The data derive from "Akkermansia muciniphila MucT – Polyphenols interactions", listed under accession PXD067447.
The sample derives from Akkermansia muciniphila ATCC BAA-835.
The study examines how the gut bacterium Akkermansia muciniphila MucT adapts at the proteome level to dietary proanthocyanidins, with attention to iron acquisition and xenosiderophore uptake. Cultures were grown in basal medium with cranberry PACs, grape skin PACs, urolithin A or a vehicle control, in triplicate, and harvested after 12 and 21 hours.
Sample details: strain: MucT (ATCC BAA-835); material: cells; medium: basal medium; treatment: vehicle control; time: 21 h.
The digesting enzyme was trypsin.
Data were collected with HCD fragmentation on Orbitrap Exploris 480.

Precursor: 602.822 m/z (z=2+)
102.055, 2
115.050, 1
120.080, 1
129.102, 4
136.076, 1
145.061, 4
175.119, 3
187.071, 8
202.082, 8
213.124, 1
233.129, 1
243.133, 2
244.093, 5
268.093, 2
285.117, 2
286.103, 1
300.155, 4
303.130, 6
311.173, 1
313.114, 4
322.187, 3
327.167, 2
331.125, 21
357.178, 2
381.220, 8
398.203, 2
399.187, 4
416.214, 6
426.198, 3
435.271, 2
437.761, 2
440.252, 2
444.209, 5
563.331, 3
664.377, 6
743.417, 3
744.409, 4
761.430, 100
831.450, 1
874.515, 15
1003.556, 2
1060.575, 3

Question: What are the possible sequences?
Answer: SGGELPTQLFR
Confidence: high, 99%

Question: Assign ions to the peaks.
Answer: E immonium (102.055), internal-GG (115.050), F immonium (120.080), b2 (145.061), y1 (175.119), internal-GE (187.071), b3 (202.082), internal-EL (243.133), internal-GGE (244.093), internal-GEL (300.155), a4 (303.130), b4-H2O (313.114), y2 (322.187), internal-PTQ (327.167), b4 (331.125), internal-GGEL (357.178), y6²⁺ (381.220), a5 (416.214), b5-H2O (426.198), y3 (435.271), y7²⁺ (437.761), internal-LPTQ (440.252), b5 (444.209), y4 (563.331), y5 (664.377), y6-H2O (743.417), y6-NH3 (744.409), y6 (761.430), y7 (874.515), y8 (1003.556), y9 (1060.575)

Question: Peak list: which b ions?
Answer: b2, b3, b4 and b5.